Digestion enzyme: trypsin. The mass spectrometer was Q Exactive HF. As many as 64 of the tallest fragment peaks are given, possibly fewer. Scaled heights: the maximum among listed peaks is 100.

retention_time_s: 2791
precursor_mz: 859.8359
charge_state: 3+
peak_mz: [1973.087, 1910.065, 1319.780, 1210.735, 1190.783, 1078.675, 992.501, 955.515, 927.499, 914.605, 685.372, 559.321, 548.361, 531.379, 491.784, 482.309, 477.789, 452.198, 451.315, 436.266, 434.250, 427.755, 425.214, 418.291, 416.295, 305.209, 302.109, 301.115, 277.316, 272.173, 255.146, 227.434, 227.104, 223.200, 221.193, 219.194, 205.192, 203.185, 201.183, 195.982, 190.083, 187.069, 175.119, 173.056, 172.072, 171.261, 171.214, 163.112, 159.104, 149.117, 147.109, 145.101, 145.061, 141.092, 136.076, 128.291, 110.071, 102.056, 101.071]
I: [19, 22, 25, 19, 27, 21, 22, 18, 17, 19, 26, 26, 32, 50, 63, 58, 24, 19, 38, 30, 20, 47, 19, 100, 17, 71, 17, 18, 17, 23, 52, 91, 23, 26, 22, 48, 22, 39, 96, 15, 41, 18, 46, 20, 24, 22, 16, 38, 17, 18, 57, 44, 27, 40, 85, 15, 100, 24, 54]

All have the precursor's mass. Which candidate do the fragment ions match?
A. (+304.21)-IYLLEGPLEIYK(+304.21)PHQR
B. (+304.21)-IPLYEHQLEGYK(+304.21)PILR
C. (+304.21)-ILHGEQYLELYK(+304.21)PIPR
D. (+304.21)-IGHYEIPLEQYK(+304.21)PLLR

(C)

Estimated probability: 99%
Peak annotations: 101.071 = immonium Q | 102.056 = immonium E | 110.071 = immonium H | 136.076 = immonium Y | 175.119 = y1+ | 255.146 = y2-NH3+ | 272.173 = y2+ | 418.291 = b1+ | 427.755 = b5++ | 482.309 = y4+ | 491.784 = b6++ | 531.379 = b2+ | 685.372 = b9-H2O++ | 914.605 = y5+ | 1319.780 = y8+ | 1910.065 = y13+